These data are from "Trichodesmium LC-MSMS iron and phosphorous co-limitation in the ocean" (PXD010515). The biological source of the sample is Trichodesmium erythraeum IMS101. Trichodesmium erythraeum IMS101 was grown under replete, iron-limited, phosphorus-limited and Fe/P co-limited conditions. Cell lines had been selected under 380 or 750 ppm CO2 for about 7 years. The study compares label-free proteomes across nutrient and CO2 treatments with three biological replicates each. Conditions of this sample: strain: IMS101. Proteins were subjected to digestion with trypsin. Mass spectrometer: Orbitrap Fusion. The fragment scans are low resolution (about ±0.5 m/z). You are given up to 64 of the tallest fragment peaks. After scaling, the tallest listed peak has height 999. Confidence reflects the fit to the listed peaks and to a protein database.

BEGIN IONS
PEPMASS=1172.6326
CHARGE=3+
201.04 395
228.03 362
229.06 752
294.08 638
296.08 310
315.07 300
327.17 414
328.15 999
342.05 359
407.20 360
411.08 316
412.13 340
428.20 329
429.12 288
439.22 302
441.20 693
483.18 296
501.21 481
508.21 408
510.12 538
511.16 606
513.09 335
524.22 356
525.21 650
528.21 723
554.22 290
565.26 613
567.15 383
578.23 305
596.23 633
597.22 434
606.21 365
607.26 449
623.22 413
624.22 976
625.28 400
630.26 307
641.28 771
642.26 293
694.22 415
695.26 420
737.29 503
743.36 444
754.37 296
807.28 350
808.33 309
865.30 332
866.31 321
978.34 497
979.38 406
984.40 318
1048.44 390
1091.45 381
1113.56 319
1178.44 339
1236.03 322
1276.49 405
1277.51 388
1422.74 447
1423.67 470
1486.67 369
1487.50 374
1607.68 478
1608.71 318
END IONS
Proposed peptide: ISINNVLLVQNDGDVHIGQPLVEGALIEGTIM[+15.9949]K (99%)
Modifications: oxidation on M32 | Precursor mass error: +1.5 ppm | Intensity explained: 23% | Bonds covered: 13 of 32 | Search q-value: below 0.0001 | From protein: Large ribosomal subunit protein bL21 (rplU, Q10ZG6) | Residues: 34-66 | Precursor neutral mass: 3514.876 Da | Order taken from the database: I1-S2, I3-N4, N5-V6, L8-Q19, P20-L21, V22-E23, G24-L26, M32-K33
Assignments: 201.04 -> b2, 294.08 -> y2, 407.20 -> y3, 428.20 -> b4, 508.21 -> y4, 565.26 -> y5, 641.28 -> b6, 642.26 -> b6 isotope, 694.22 -> y6, 754.37 -> b7, 807.28 -> y7, 1048.44 -> y10, 1276.49 -> y12, 1277.51 -> y12 isotope, 1486.67 -> y14